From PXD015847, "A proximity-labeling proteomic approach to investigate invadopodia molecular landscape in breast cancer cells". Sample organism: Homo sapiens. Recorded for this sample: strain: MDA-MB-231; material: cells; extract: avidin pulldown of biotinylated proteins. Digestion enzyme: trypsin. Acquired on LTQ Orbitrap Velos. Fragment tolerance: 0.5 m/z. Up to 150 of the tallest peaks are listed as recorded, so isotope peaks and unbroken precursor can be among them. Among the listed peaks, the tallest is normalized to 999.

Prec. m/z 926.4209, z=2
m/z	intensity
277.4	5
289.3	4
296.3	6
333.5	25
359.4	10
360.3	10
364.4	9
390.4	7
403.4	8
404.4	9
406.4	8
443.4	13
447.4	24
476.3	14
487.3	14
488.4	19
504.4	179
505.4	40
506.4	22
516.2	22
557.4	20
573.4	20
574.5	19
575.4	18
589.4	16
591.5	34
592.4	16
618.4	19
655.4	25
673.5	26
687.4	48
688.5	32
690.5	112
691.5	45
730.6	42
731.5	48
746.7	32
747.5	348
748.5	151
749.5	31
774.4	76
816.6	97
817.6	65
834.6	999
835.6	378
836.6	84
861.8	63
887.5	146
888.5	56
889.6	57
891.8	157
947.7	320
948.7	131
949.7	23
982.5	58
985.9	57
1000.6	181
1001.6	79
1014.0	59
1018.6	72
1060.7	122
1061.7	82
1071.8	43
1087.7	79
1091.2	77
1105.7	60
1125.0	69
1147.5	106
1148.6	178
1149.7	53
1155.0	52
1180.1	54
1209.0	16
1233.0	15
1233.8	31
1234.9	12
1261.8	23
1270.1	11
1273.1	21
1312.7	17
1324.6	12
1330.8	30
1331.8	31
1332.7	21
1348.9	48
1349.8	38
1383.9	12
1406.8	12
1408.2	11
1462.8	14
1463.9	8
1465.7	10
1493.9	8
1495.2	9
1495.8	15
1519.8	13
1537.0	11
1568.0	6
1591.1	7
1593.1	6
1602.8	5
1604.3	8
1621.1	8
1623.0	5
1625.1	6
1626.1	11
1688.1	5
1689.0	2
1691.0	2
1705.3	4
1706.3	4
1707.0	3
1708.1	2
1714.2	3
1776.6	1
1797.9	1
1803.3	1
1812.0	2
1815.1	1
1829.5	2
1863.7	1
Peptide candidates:
#1 [+57.0215]-TAESESLDSKENNNTR, very weak, 20%
#2 TAE[+57.0215]SESLDSKENNNTR, very weak, 5%
Labelled peaks for the first candidate: y4 (504.4); y4 13C (505.4); y6 or y13²⁺ (747.5); b10-H2O (1087.7); b10 (1105.7)